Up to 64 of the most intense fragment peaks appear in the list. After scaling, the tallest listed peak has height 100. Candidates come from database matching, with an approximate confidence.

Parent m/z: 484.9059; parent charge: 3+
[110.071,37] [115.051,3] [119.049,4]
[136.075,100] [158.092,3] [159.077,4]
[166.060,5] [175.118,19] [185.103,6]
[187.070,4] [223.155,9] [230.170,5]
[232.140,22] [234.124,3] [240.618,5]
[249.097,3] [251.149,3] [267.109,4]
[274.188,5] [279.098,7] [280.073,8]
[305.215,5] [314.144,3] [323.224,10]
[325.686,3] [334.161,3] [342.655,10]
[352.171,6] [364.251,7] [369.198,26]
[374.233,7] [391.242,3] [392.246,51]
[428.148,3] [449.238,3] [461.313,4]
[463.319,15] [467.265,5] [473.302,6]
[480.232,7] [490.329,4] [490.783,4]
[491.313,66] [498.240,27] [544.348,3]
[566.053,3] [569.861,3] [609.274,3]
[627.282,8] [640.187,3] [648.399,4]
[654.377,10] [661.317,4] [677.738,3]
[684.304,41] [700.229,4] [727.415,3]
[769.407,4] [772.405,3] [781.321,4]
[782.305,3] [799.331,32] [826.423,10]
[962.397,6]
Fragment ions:
- 175.12: y1
- 232.14: y2
- 369.20: y3
- 185.10: y3^2
- 498.24: y4
- 627.28: y5
- 314.14: y5^2
- 684.30: y6
- 342.66: y6^2
- 799.33: y7
- 962.40: y8
- 392.25: b1
- 491.31: b2
- 654.38: b3
- 769.41: b4
- 826.42: b5
- 158.09: y1-NH3
- 352.17: y3-NH3
- 480.23: y4-H2O
- 240.62: y4-H2O^2
- 609.27: y5-H2O
- 781.32: y7-H2O
- 782.31: y7-NH3
- 473.30: b2-H2O
- 364.25: a1
- 463.32: a2
- 159.08: internal GE-CO
- 187.07: internal GE
- 249.10: internal EH-H2O
- 267.11: internal EH
- 279.10: internal YD
- 110.07: imm H
- 136.08: imm Y
- 305.22: tag ion
Best hit: [+304.2071]-SVYDGEEHGR [secure]
Chemical formula: C55[13C]7H94N16[15N]2O22
Mass error: -0.5 ppm
Bond coverage: 9 of 9
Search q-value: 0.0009
From protein: Exocyst complex component 6B (EXOC6B, Q9Y2D4)
Location: 39-48
Species: Homo sapiens
Precursor neutral mass: 1451.696 Da

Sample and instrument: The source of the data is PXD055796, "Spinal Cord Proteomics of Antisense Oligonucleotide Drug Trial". The sample material stems from Homo sapiens. Experimental condition: run type: fraction series; material: spinal cord tissue; extract: high-pH reversed-phase peptide fraction; fraction: 25. Enzyme: trypsin. Acquired on Orbitrap Astral with HCD.